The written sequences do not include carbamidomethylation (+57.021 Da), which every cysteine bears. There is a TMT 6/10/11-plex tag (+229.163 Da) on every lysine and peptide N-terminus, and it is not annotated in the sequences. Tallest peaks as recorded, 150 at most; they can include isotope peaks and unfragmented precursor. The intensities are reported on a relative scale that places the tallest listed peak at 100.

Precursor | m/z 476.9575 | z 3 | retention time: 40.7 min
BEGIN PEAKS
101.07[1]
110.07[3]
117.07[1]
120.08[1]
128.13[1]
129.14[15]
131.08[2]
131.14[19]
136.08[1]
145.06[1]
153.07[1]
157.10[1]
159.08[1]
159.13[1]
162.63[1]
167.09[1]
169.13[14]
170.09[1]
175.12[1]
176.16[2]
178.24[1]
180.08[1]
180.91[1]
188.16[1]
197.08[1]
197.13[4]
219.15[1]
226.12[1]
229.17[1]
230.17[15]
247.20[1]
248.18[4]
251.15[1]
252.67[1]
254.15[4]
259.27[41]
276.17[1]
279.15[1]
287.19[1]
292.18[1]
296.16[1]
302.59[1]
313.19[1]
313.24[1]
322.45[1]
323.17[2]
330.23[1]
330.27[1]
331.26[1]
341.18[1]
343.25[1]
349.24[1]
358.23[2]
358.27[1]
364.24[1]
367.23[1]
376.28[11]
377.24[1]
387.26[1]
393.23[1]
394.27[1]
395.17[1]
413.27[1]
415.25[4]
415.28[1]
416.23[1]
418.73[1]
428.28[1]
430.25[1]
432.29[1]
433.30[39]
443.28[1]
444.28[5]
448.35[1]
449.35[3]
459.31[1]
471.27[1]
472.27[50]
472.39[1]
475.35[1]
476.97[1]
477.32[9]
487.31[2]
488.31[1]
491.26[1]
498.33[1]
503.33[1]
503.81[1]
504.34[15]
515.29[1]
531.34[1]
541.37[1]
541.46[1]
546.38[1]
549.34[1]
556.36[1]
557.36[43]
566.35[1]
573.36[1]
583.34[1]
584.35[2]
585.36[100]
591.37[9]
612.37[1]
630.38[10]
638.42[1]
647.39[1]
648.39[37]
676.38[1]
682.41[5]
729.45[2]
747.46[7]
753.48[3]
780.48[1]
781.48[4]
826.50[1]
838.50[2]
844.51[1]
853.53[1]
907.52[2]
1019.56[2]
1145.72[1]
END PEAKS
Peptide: GAGGLPVGSAGK
Confidence in the match: 0.99
Chemical formula: C57[13C]8H111N15[15N]2O18; Precursor error: +0.3 ppm; Matched intensity: 81%; Cleavages seen: 11 of 11; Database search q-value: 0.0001; Organism: Bacillus subtilis
Peak identities:
585.36: b5
472.27: b4
557.36: a5
433.30: y2
648.39: y5
131.14: tag reporter
230.17: tag ion
129.14: tag reporter
504.34: y3
169.13: int PV-CO
376.28: y1
630.38: y5-H2O
591.37: y4
747.46: y6
682.41: b6
444.28: a4
254.15: int PVG
197.13: int PV
781.48: b7
415.25: b3
753.48: a7
487.31: y3-NH3
729.45: y6-H2O
838.50: b8
131.08: int SA-CO
358.23: b2
907.52: b9-H2O
330.23: a2
287.19: b1
844.51: y7
159.08: int SA
573.36: y4-H2O
341.18: int PVGS
358.27: y1-H2O
252.67: y3^2+
128.13: tag reporter
826.50: y7-H2O
145.06: int GS
387.26: a3
117.07: int GS-CO
157.10: int VG
488.31: y3-NH3 isotope

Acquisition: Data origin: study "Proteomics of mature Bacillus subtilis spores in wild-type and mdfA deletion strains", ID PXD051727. organism=Bacillus subtilis PY79. Recorded for this sample: strain: PY79; material: mature spores; extract: high pH reversed-phase peptide fraction; fraction: 5. Proteins were proteolysed with trypsin. The mass spectrometer was Orbitrap Fusion.